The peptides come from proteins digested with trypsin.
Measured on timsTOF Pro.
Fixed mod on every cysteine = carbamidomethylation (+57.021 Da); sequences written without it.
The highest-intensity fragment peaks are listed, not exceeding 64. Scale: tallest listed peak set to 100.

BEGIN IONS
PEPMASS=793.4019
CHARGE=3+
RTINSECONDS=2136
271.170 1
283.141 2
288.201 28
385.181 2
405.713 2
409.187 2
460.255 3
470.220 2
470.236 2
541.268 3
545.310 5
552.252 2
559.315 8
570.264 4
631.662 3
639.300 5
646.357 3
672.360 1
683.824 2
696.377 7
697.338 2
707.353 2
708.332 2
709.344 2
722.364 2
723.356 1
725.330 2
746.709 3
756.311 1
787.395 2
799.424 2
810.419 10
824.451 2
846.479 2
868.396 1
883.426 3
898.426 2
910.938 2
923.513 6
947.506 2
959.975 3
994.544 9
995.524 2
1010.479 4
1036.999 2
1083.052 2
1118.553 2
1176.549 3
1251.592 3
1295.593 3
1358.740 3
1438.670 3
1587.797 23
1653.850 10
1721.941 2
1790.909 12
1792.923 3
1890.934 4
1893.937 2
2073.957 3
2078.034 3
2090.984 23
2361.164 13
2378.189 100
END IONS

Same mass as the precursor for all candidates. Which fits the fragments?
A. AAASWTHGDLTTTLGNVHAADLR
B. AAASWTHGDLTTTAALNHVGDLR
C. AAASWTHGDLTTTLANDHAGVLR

Answer: B
Count of matched b and y ions: 10 for A, 17 for B and 9 for C.

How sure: 0.99
Peak labels: 288.201 = y2, 460.255 = y4, 559.315 = y5, 696.377 = y6, 810.419 = y7, 405.713 = y7(2+), 923.513 = y8, 994.544 = y9, 1653.850 = y16, 1790.909 = y17, 2078.034 = y19, 1083.052 = y20(2+), 722.364 = y20(3+), 1118.553 = y21(2+), 725.330 = b7, 1010.479 = b10, 959.975 = b19(2+), 2090.984 = b21, 283.141 = b4-H2O, 570.264 = b6-H2O, 1295.593 = b13-H2O, 683.824 = b14-H2O(2+), 2073.957 = b21-NH3, 1036.999 = b21-H2O(2+), 697.338 = a7, 787.395 = precursor-H2O(3+), 2378.189 = precursor